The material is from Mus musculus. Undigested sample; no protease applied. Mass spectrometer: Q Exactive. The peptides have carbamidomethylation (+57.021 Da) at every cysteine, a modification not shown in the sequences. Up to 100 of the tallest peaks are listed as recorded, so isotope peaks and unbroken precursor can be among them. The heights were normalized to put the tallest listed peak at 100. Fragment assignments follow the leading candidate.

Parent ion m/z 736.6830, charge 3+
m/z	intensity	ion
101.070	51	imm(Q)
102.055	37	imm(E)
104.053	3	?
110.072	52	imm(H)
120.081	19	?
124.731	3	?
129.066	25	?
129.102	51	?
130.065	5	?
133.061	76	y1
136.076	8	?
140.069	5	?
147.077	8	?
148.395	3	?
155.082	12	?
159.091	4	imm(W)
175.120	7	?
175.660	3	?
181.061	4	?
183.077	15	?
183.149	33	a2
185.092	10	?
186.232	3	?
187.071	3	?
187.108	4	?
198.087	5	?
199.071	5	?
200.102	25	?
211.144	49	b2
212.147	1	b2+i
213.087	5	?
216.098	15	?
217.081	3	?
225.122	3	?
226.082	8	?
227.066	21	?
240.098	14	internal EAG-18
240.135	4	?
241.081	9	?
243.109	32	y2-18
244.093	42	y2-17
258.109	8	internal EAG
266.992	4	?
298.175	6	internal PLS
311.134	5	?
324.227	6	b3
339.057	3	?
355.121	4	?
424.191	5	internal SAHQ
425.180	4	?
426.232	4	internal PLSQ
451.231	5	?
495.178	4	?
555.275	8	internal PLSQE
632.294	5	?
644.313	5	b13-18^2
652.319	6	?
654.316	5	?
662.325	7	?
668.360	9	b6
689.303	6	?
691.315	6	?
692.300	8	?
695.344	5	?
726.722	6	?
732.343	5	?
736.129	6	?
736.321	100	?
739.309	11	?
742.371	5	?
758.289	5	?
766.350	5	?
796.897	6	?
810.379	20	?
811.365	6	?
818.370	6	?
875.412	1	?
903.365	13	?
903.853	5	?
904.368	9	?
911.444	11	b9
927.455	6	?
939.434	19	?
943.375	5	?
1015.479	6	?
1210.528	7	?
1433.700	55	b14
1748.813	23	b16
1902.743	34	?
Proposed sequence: LPLSQEAGDVSAHQWEQAQN
Confidence: very likely
Mods: none
Chemical formula: C94H142N28O34
Error: +1.3 ppm
Intensity explained: 45%
Bonds covered: 7 of 19
Source protein: Matrilysin (Mmp7, Q10738)
Residues whose order the peaks leave open: L1-P2, S4-E6, A7-D9, V10-Q14, W15-E16, Q17-Q19